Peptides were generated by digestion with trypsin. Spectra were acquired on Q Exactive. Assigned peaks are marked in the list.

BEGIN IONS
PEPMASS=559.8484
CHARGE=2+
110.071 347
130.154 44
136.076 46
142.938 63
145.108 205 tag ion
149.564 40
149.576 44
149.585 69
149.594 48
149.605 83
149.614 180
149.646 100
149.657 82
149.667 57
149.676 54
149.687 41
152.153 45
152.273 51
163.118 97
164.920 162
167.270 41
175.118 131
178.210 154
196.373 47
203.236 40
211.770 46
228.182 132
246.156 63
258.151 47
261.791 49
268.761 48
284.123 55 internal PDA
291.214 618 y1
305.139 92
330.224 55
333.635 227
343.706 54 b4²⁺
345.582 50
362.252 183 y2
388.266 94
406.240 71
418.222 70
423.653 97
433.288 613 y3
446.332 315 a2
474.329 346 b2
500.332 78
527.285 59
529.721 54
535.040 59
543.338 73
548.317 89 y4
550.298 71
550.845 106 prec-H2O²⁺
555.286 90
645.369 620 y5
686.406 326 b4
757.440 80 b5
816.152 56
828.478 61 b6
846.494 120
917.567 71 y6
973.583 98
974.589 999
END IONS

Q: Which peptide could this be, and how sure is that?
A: (+144.10)-GK(+144.10)PDAAK(+144.10) (prob. 0.99)

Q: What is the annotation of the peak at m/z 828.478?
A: The annotation at m/z 828.478 is b6, which stands for the first 6 residues (GKPDAA), charge 1+.

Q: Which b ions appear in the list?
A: b2, b4, b5 and b6.

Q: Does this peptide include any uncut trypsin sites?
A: Missed sites: 0.

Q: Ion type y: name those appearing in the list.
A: y1, y2, y3, y4, y5 and y6.